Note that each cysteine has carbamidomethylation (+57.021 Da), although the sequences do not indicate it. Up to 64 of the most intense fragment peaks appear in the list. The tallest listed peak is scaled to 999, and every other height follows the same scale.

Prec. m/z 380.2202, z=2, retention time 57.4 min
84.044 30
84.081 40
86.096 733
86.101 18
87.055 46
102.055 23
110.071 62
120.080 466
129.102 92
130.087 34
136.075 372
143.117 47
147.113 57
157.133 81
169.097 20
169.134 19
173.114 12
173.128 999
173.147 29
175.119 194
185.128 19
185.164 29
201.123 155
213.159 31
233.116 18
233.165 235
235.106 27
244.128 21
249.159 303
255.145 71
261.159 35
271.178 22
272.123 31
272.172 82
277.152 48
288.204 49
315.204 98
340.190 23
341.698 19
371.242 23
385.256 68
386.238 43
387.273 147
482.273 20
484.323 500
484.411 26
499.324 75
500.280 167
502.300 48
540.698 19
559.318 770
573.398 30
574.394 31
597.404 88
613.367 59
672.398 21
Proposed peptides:
1. SLGDVLR | 0.99
Theoretical neutral mass: 758.4287 Da
Share of listed intensity explained: 47%
Bond coverage: 6 of 6
Measured neutral mass: 758.426 Da
What each peak is: imm. L/I at 86.10, a2 at 173.13, y1 at 175.12, internal VL-CO at 185.16, b2 at 201.12, internal VL at 213.16, y2-NH3 at 271.18, internal GDV at 272.12, y2 at 288.20, y3 at 387.27, y4 at 502.30, y5 at 559.32, y6 at 672.40

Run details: Sample from Cricetulus griseus. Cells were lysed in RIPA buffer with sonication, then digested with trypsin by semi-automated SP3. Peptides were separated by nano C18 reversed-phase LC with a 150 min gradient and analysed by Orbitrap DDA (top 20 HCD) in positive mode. The sample: strain: CHO-K1 (monoclonal antibody producing); material: cells; medium: SFM-II; treatment: temperature shift to 31 °C. The peptides result from digestion with trypsin. Acquisition: HCD on Orbitrap Eclipse.